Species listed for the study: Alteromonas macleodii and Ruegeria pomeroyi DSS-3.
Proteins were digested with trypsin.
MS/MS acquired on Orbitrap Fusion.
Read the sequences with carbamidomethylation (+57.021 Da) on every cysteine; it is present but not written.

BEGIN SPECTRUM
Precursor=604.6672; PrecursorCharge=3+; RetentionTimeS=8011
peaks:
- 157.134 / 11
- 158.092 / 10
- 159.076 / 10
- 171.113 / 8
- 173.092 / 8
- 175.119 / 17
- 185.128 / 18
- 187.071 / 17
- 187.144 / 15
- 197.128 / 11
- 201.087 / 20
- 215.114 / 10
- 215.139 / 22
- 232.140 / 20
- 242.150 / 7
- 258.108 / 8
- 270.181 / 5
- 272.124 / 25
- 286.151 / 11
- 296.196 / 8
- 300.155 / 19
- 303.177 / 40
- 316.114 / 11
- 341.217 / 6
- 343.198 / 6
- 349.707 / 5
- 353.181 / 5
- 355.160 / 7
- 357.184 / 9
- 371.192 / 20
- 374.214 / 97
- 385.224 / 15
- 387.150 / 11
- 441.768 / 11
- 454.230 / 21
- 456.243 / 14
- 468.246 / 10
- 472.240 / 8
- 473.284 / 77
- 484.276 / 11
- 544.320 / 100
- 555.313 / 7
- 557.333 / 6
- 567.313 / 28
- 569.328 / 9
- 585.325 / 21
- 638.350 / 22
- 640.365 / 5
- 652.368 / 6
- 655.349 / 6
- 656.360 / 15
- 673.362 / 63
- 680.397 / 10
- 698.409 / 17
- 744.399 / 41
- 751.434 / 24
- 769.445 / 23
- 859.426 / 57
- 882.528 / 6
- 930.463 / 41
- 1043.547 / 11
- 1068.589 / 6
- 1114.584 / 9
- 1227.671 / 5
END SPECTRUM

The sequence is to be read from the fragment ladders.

Precursor m/z = 604.6672, charge = 3+, neutral mass = 1810.980 Da.

Stepping through the y ions from the C-terminus, beginning from water plus a proton (19.018):
y1 175.119: +156.101 = R
y2 232.140: +57.021 = G
y3 303.177: +71.037 = A
y4 374.214: +71.037 = A
y5 473.284: +99.070 = V
y6 544.320: +71.036 = A
y7 673.362: +129.042 = E
y8 744.399: +71.037 = A
y9 859.426: +115.027 = D
y10 930.463: +71.037 = A
y11 1043.547: +113.084 = L/I
y12 1114.584: +71.037 = A
y13 1227.671: +113.087 = L/I
Remaining mass between the last y ion and MH+: 584.32 = a stretch of undetermined residues

The b series goes from the N-terminus, and its starting value is a proton (1.007):
b2 215.139: +214.132 = a gap that may be L/I + T (this step gives no order)
b? 585.325: +370.186 = a stretch of undetermined residues
b? 698.409: +113.084 = L/I
b? 769.445: +71.036 = A
b? 882.528: +113.083 = L/I
b? 1068.589: +186.061 = a gap that may be W, or A + D, or E + G (this step gives no order)

So far the sequence reads [gap 214.132][gap 370.186]LALADAEAVAAGR, with masses in place of the unread parts. Read L as L or I.

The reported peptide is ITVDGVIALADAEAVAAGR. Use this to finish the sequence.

214.132: IT, 214.132 by calculation
370.186: VDGV, 370.185 by calculation
Peptide mass: 1810.979 Da (calculated).

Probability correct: 99%
Identified fragments: 544.320 [y6] | 374.214 [y4] | 473.284 [y5] | 673.362 [y7] | 859.426 [y9] | 930.463 [y10] | 744.399 [y8] | 303.177 [y3] | 567.313 [b6-H2O] | 272.124 [int VDG] | 751.434 [b8-H2O] | 769.445 [b8] | 215.139 [b2] | 585.325 [b6] | 201.087 [int AE] | 371.192 [int VDGV] | 232.140 [y2] | 300.155 [int LAD] | 185.128 [int IA] | 187.071 [int AD] | 175.119 [y1] | 698.409 [b7] | 187.144 [a2] | 316.114 [int DAE] | 157.134 [int IA-CO] | 1043.547 [y11] | 286.151 [y3-NH3] | 387.150 [int ADAE] | 197.128 [b2-H2O] | 158.092 [y1-NH3] | 159.076 [int AD-CO] | 680.397 [b7-H2O] | 468.246 [b5-H2O] | 215.114 [y2-NH3] | 1114.584 [y12] | 357.184 [y4-NH3] | 258.108 [int ADA] | 296.196 [b3-H2O] | 173.092 [int AE-CO] | 171.113 [int AV] | 242.150 [int AVA] | 655.349 [y7-H2O] | 1068.589 [b11] | 882.528 [b9] | 341.217 [int GVIA] | 1227.671 [y13] | 270.181 [int GVI]